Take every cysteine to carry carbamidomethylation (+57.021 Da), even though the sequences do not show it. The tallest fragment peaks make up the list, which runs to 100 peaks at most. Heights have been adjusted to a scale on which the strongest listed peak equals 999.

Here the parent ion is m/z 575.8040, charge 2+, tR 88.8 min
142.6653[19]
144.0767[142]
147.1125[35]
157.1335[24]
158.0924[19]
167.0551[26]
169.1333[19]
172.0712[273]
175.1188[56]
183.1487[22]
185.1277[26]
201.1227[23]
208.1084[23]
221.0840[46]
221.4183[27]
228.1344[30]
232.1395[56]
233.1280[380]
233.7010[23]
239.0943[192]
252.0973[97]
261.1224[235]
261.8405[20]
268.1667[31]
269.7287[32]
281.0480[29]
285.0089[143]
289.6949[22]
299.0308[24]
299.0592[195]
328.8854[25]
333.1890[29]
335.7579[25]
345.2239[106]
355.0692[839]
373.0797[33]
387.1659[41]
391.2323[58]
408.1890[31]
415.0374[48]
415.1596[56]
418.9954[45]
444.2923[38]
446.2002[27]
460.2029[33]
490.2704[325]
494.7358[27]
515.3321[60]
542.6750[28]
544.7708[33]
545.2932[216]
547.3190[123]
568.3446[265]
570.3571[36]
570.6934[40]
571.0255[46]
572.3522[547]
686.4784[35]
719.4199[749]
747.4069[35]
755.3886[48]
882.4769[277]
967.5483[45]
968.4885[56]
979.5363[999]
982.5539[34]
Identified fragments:
175.1188,y1+
232.1395,y2+
345.2239,y3+
444.2923,y4+
515.3321,y5+
572.3522,y6+
719.4199,y7+
882.4769,y8+
979.5363,y9+
490.2704,y9++
172.0712,b1+
158.0924,y1-NH3+
252.0973,b2-NH3+
415.1596,b3-NH3+
144.0767,a1+
228.1344,internal GAV
233.1280,internal PY-CO
261.1224,internal PY
408.1890,internal PYF
Call: [+43.0058]-QPYFGAVIGR, confident
Elemental formula: C53H79N15O14
Monoisotopic mass: 1149.5931 Da
Mass error: +0.3 ppm
Explained intensity: 58%
Backbone bonds with an ion: 9 of 9

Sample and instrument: The material is from Homo sapiens. Sample details: strain: NB4; material: cells; medium: RPMI-1640; method: label-free nanoLC-MS/MS, Q Exactive, Top10 HCD. Proteins were proteolysed with trypsin. The data were collected using HCD fragmentation.